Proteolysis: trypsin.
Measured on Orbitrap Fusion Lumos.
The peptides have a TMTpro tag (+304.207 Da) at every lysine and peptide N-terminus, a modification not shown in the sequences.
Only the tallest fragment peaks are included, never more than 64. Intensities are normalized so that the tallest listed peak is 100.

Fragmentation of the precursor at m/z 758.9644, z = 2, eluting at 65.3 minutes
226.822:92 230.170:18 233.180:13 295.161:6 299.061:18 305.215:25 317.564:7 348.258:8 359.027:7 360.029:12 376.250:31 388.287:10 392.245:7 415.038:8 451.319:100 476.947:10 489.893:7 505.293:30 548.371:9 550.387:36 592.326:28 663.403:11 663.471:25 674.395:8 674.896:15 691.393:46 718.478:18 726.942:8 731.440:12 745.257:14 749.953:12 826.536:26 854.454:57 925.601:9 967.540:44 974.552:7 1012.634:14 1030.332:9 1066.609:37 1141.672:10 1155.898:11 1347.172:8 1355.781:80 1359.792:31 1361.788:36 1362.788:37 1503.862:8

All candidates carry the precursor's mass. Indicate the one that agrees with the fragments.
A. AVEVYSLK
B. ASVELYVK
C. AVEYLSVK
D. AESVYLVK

D fits best.

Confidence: near certain
Fragment ions:
* 451.32 = y1
* 550.39 = y2
* 663.47 = y3
* 826.54 = y4
* 925.60 = y5
* 1012.63 = y6
* 1141.67 = y7
* 376.25 = b1
* 505.29 = b2
* 592.33 = b3
* 691.39 = b4
* 854.45 = b5
* 967.54 = b6
* 1066.61 = b7
* 348.26 = a1
* 663.40 = a4
* 749.95 = prec-18(2+)
* 305.22 = tag ion